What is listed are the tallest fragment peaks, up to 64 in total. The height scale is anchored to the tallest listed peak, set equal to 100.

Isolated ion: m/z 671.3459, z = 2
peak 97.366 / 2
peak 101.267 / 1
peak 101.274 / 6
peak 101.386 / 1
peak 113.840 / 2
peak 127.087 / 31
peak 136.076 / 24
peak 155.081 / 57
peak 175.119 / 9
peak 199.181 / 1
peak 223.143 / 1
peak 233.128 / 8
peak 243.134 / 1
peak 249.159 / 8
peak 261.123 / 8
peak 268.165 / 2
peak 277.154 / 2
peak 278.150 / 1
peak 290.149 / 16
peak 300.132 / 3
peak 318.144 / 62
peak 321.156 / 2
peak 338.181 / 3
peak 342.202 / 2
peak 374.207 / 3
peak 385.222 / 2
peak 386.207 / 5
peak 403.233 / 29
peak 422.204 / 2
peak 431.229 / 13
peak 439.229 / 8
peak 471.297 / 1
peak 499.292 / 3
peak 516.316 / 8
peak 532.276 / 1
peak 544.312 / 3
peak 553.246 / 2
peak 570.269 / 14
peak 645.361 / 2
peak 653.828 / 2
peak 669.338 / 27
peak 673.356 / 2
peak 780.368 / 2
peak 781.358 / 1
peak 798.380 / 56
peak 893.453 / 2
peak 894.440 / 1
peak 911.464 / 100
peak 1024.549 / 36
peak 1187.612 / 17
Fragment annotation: 175.119 [y1 +R], 338.181 [y2 +Y], 439.229 [y3 +T], 570.269 [y4 +M], 669.338 [y5 +V], 798.380 [y6 +E], 911.464 [y7 +L], 1024.549 [y8 +I], 1187.612 [y9 +Y], 155.081 [b2 +GP], 318.144 [b3 +Y], 431.229 [b4 +I], 544.312 [b5 +L], 673.356 [b6 +E], 321.156 [y2-17], 422.204 [y3-17], 553.246 [y4-17], 780.368 [y6-18], 781.358 [y6-17], 893.453 [y7-18], 894.440 [y7-17], 300.132 [b3-18], 127.087 [a2], 290.149 [a3], 403.233 [a4], 516.316 [a5], 645.361 [a6], 233.128 [PY-28 internal], 243.134 [LE internal], 249.159 [YI-28 internal], 261.123 [PY internal], 277.154 [YI internal], 342.202 [LEV internal], 374.207 [PYI internal], 136.076 [immonium Y]
Candidate sequences:
* GPYILEVMTYR, probability 99%
Elemental formula: C62H96N14O17S; Share of listed intensity explained: 95%; Bonds covered: 9 of 10; Protein: Pyruvate dehydrogenase E1 component subunit alpha (pdhA, A1B8W4); Organism: Paracoccus denitrificans; Precursor neutral mass: 1340.677 Da; Order not fixed by the main ion series: G1-P2

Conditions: The sample material stems from Paracoccus denitrificans SD1. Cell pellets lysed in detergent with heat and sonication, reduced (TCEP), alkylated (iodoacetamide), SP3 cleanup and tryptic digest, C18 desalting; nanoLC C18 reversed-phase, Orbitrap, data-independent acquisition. Experimental condition: material: cells. Protease used: trypsin. Instrument and fragmentation method: Orbitrap Exploris 480, HCD.